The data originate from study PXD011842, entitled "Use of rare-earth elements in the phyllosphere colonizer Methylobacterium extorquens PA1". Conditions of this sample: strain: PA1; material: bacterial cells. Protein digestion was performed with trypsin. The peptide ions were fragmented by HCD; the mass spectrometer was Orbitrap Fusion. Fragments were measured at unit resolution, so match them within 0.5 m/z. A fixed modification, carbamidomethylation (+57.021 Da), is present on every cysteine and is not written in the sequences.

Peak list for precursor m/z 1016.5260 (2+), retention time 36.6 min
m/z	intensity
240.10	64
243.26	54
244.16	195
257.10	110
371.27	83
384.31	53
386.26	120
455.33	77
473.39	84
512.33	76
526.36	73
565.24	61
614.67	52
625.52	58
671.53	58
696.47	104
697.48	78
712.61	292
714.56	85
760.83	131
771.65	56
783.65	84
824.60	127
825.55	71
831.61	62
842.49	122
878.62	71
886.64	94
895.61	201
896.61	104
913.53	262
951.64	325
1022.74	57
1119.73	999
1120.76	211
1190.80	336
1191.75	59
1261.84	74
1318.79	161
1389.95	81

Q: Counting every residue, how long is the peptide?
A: 23 residues.

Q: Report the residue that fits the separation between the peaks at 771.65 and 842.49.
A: A gap of 70.84 fits alanine (A), residue mass 71.04.

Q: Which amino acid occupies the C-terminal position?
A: K = lysine.

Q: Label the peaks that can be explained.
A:
- 244.16: y2 +PK
- 386.26: y4 +AA
- 473.39: y5 +S
- 712.61: y8 +PAA
- 783.65: y9 +A
- 951.64: y11 +PA
- 1022.74: y12 +A
- 1119.73: y13 +P
- 1190.80: y14 +A
- 1261.84: y15 +A
- 1318.79: y16 +G
- 1389.95: y17 +A
- 831.61: y20 2+ +QGS
- 243.26: b2 +LE
- 371.27: b3 +Q
- 714.56: b7
- 771.65: b8 +G
- 842.49: b9 +A
- 913.53: b10 +A
- 455.33: y5-H2O
- 526.36: y6-H2O
- 886.64: y21-H2O 2+
- 625.52: b6-H2O
- 696.47: b7-H2O
- 824.60: b9-H2O
- 895.61: b10-H2O or y21 2+
- 1120.76: y13 iso1
- 1191.75: y14 iso1

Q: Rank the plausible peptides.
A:
1) LEQQGSAGAAPAPAAPAASAAPK	99%

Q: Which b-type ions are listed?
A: b2, b3, b7, b8, b9 and b10.

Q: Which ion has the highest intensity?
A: The peak at m/z 1119.73 comes from y13, that is, the last 13 residues (PAPAAPAASAAPK), charge 1+.

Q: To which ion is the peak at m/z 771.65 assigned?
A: The ion observed at m/z 771.65 is b8. It represents the first 8 residues (LEQQGSAG), charge 1+.

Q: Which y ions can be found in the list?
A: y2, y4, y5, y8, y9, y11, y12, y13, y14, y15, y16, y17 and y20.